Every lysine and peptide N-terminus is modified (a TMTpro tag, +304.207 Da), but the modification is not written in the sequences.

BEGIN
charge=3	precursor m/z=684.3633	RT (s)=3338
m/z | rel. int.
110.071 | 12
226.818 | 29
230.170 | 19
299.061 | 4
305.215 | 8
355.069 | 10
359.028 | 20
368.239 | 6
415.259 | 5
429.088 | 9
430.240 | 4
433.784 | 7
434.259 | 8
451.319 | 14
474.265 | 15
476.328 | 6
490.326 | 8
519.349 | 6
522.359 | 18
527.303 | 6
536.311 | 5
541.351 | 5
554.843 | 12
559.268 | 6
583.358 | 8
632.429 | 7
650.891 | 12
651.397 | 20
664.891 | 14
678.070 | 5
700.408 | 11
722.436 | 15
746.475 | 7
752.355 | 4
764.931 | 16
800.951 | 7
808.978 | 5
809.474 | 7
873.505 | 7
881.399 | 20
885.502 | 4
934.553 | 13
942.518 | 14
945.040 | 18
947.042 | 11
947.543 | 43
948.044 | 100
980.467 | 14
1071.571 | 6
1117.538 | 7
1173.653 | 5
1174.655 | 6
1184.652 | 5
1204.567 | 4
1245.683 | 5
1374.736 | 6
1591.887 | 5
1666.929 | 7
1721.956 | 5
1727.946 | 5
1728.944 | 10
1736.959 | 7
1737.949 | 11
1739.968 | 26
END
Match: ITINTSHVEYDTPTR
Assignment confidence: very high, 99%
Chemical formula: C83[13C]7H144N22[15N]2O30
Error: +1.2 ppm
Measured neutral mass: 2050.068 Da
Cleavage: one end was not made by the enzyme
Marked peaks: 881.40 (y7), 474.27 (y4), 980.47 (y8), 934.55 (b6), 110.07 (imm H), 305.22 (whole tag), 632.43 (b3), 1117.54 (y9), 746.48 (b4), 519.35 (b2), 559.27 (y9++), 527.30 (b7-H2O++), 536.31 (b7++), 752.36 (y6), 1204.57 (y10)

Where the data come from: Digestion was done with trypsin. Measurements were performed with Orbitrap Fusion Lumos as the instrument.